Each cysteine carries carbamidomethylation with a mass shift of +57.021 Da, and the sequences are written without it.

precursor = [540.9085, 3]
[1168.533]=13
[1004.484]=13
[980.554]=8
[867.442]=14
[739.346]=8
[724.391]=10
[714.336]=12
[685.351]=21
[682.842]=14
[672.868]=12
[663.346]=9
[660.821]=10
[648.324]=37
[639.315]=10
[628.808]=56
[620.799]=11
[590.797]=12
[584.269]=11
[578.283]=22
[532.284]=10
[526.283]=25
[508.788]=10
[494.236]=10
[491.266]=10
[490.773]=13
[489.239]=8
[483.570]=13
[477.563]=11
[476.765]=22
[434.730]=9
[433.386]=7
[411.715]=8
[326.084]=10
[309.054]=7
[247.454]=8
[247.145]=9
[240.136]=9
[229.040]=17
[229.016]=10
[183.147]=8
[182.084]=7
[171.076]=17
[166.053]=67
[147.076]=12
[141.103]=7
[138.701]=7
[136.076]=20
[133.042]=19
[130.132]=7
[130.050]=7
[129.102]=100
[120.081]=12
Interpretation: KYSTHLHLAEDCM(+15.99)
Estimated confidence: 90%
PTMs: oxidation on M13
Elemental formula: C68H105N19O23S2
Precursor error: -2.2 ppm
Explained intensity: 26%
Bond coverage: 5 of 12
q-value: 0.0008
Source protein: Syntaxin-binding protein 1 (STXBP1, P61764)
Position in protein: 343-355
Taxon: Homo sapiens
Measured neutral mass: 1619.704 Da
Order taken from the database: K1-H7, E10-D11
Marked peaks: 166.05 y1 | 648.32 b11++ | 526.28 b9++ | 136.08 immonium Y | 133.04 immonium C(cam) | 867.44 b7 | 490.77 b8++ | 326.08 y2 | 639.32 b11-H2O++

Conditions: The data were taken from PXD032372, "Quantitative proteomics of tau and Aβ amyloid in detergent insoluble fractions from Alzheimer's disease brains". The analysed material came from Homo sapiens. The protease used was Lys-N. Fragmentation was carried out by HCD, with Orbitrap Eclipse as the instrument.